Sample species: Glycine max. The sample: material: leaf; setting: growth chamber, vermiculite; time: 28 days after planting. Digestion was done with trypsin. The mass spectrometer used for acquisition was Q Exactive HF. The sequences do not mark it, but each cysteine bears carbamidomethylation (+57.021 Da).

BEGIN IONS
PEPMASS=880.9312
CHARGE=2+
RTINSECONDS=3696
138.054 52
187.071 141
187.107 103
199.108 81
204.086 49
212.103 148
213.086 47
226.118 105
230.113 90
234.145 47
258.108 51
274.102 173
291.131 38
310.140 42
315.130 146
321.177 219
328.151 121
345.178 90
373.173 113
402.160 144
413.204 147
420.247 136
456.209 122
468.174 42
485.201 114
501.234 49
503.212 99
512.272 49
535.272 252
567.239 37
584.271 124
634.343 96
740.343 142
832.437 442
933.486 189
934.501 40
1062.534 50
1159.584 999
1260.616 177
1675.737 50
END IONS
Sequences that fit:
- VSGEQTPETPTVDVSSK	very strong, 99%
PTMs: none | Theoretical neutral mass: 1759.8476 Da | Precursor mass error: +0.1 ppm | Intensity explained: 87% | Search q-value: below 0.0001 | Organism: Glycine max | Precursor neutral mass: 1759.848 Da | Stretches of unproven order: V1-S2, G3-E4, P10-T11, S16-K17
Interpreted peaks: 187.071 (int(GE)), 187.107 (b2), 199.108 (int(TP)), 212.103 (int(QT-H2O)), 226.118 (b3-H2O), 230.113 (int(QT)), 234.145 (y2), 258.108 (int(EQ)), 274.102 (int(SGE)), 310.140 (int(TPE-H2O)), 315.130 (int(GEQ)), 321.177 (y3), 328.151 (int(TPE)), 345.178 (a4), 373.173 (b4), 402.160 (int(SGEQ)), 413.204 (int(PTVD)), 420.247 (y4), 456.209 (int(EQTP)), 501.234 (b5), 512.272 (int(PTVDV)), 535.272 (y5), 584.271 (b6-H2O), 634.343 (y6), 832.437 (y8), 933.486 (y9), 1062.534 (y10), 1159.584 (y11), 1260.616 (y12)